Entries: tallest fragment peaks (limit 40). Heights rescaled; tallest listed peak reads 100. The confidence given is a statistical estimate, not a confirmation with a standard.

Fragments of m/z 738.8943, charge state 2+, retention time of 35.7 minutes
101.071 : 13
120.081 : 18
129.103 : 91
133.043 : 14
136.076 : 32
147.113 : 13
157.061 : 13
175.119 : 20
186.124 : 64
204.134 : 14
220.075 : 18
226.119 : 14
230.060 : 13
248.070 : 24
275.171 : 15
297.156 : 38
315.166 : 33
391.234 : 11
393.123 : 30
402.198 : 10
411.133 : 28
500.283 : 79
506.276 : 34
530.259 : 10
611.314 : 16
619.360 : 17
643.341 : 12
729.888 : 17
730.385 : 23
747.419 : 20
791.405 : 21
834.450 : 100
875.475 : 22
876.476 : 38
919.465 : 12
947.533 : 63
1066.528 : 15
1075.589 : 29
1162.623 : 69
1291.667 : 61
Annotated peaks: 834.450 (y7) | 1162.623 (y10) | 186.124 (b2) | 947.533 (y8) | 1291.667 (y11) | 297.156 (b3-H2O) | 506.276 (y4) | 315.166 (b3) | 1075.589 (y9) | 730.385 (precursor-H2O++ iso1) | 175.119 (y1) | 747.419 (y6) | 619.360 (y5) | 729.888 (precursor-H2O++) | 101.071 (imm(Q)) | 643.341 (b6) | 402.198 (b4) | 530.259 (b5)
ID: GKESQLSQISMLR
Probability correct: 99%
Elemental formula: C61H109N19O21S
Calculated mass: 1475.7766 Da
Source protein: Major antigen-like (LOC116302485, A0A6P8ILG1)
Residues: 2680-2692
Measured neutral mass: 1475.774 Da
Stretches of unproven order: G1-K2, S10-L12
Likely also present: C(+57.02)SYFQYQPQAGK [z=2] - 147.113 (y1) | 204.134 (y2) | 248.070 (b2) | 275.171 (y3) | 411.133 (b3) | 500.283 (y5) | 791.405 (y7) | 919.465 (y8) | 1066.528 (y9)

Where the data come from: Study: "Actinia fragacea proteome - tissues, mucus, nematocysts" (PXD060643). Source species: Actinia fragacea. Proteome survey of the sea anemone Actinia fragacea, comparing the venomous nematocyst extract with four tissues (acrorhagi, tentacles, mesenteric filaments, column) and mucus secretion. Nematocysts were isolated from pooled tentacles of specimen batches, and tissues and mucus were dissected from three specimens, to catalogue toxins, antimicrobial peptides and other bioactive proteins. Conditions of this sample: extract: SDT buffer protein extract, trypsin digest. The sample was digested using trypsin. Mass spectrometer Q Exactive HF, fragmentation HCD.